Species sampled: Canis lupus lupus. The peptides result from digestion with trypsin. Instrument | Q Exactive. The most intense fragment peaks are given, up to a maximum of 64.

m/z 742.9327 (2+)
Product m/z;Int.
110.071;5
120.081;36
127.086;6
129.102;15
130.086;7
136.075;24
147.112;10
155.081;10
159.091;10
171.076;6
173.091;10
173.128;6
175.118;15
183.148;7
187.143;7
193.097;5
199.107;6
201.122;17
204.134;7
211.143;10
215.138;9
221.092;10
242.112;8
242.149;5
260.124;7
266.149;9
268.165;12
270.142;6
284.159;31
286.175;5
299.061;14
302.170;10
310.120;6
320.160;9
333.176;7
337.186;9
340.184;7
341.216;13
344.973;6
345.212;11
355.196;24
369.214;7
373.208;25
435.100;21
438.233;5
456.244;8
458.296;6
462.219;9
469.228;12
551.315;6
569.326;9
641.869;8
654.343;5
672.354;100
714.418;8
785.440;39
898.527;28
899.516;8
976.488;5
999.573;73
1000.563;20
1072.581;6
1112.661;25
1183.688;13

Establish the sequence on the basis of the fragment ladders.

Given a precursor m/z of 742.9327 and a charge of 2+, the neutral mass equals 1483.851 Da.

y ladder, read from the C-terminal end, beginning with water plus a proton (19.018):
y1 147.112: +128.094 = K
y2 204.134: +57.022 = G
y3 333.176: +129.042 = E
y4 462.219: +129.043 = E
y6 672.354: +210.135 = perhaps L/I + P (order unknown)
y7 785.440: +113.086 = L/I
y8 898.527: +113.087 = L/I
y9 999.573: +101.046 = T
y10 1112.661: +113.088 = L/I
y11 1183.688: +71.027 = A
Mass difference, last y ion to MH+: 301.17 = an open gap

Take a proton (1.007) as the start and read the b series from the N-terminus:
b2 201.122: +200.115 = perhaps L/I + S, or T + V (order unknown)
b3 302.170: +101.048 = T
b4 373.208: +71.038 = A

These steps get as far as <gap 200.115>TALTLL<gap 210.135>EEGK, leaving the gaps open. Any L could be I.

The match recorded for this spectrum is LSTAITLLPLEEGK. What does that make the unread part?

LS accounts for the 200.115 gap (calc. 200.116).
PL accounts for the 210.135 gap (calc. 210.137).
Peptide mass: 1483.850 Da (calculated).

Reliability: very strong
Annotated peaks:
y6: 672.354
y9: 999.573
y7: 785.440
b3-H2O: 284.159
y8: 898.527
b4: 373.208
y10: 1112.661
b4-H2O: 355.196
b2: 201.122
y1-H2O: 129.102
y11: 1183.688
int. PLEE: 469.228
int. TAI-H2O: 268.165
a4: 345.212
int. TA: 173.091
int. TA-H2O: 155.081
b3: 302.170
int. LP: 211.143
y1: 147.112
y4: 462.219
b6-H2O: 569.326
int. IT: 215.138
int. STA-H2O: 242.112
int. PLE: 340.184
y1-NH3: 130.086
int. IT-CO: 187.143
int. LP-CO: 183.148
y2: 204.134
y3: 333.176
int. STA: 260.124
a2: 173.128
y6-H2O: 654.343
int. TAI: 286.175